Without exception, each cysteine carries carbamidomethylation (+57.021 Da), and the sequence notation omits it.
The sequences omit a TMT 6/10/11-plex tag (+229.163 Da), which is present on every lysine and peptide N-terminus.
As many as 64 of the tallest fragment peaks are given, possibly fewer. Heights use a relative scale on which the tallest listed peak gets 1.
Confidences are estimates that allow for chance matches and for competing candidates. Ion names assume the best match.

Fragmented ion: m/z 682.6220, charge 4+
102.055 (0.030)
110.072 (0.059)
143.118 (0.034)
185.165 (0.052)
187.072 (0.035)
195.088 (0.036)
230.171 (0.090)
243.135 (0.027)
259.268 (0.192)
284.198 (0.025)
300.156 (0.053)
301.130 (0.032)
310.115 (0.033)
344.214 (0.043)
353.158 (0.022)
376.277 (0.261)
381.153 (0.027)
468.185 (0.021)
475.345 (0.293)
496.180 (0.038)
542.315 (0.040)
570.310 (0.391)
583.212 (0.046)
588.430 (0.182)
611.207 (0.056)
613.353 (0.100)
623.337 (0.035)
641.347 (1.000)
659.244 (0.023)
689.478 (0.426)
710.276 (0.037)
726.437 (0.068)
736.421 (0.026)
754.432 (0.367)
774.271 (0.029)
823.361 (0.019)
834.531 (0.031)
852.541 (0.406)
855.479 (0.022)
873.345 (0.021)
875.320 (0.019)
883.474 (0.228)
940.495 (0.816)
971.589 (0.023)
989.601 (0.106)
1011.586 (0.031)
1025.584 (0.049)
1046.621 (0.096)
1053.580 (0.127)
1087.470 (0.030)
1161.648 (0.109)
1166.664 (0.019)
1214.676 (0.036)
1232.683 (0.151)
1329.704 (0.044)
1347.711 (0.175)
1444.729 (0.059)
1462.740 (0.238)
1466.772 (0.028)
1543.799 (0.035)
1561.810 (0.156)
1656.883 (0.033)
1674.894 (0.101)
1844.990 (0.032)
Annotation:
ion	m/z
b5	641.347
b8	940.495
y4	689.478
y5	852.541
b4	570.310
b6	754.432
y2	475.345
y1	376.277
y11	1462.740
b7	883.474
y3	588.430
y10	1347.711
y12	1561.810
y9	1232.683
b9	1053.580
y8	1161.648
y6	989.601
y13	1674.894
a5	613.353
y7	1046.621
intact tag	230.171
a6	726.437
imm H	110.072
y11-H2O	1444.729
int IEG	300.156
a9	1025.584
y10-H2O	1329.704
b2	344.214
a4	542.315
int GH	195.088
y9-H2O	1214.676
b5-H2O	623.337
y12-H2O	1543.799
int EG	187.072
y13-H2O	1656.883
int DGH	310.115
int HY	301.130
y15	1844.990
y5-H2O	834.531
imm E	102.055
int ADGH	381.153
int IE	243.135
b6-H2O	736.421
int GIL	284.198
y6-H2O	971.589
a7	855.479
b10	1166.664
Top hit: GGPEAIEGILVDN[Deamidated]ADGHYTIVK (99%)
Modified residues: deamidation on N13; Elemental formula: C116[13C]8H197N27[15N]2O39; Calculated monoisotopic mass: 2726.4533 Da; Error: +2.1 ppm; Explained intensity: 91%; From protein: Spore coat protein B (cotB, P07789); Residues: 185-206; Species: Bacillus subtilis; Order not fixed by the main ion series: G1-G2, P3-E4

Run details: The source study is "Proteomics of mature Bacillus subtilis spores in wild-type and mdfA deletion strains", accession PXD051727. The origin of the sample is Bacillus subtilis PY79. Recorded for this sample: strain: PY79; material: mature spores; extract: high pH reversed-phase peptide fraction; fraction: 2. For digestion, trypsin was used. Instrument used: Orbitrap Fusion.